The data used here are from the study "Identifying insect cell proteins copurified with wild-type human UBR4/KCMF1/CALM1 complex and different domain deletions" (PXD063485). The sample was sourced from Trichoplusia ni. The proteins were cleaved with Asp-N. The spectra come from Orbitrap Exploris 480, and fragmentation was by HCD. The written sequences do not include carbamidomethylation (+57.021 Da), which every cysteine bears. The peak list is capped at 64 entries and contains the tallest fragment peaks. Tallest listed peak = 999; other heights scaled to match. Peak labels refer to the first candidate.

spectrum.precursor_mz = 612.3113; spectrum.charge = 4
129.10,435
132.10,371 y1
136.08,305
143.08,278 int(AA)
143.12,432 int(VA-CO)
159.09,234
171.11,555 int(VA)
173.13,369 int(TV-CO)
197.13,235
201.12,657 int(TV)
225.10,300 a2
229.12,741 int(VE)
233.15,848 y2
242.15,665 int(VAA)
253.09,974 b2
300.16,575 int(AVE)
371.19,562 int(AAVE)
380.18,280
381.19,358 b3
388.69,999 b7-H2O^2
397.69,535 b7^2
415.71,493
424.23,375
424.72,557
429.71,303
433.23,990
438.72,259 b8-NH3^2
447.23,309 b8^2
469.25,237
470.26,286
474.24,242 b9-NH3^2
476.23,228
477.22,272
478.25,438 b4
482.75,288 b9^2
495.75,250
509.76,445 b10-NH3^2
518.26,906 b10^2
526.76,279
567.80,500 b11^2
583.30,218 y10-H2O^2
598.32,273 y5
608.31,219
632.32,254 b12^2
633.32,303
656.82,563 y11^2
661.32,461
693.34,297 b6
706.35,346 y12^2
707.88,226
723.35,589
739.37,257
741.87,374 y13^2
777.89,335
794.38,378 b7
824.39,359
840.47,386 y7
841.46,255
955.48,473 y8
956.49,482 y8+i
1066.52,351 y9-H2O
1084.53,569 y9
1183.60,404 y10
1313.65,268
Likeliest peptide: DHKPTNTVAAVEVEN(+0.98)NKHVETL, probability 75%; DHKPTNTVAAVEVENN(+0.98)KHVETL, probability 25%
Same sequence; the site is what is uncertain.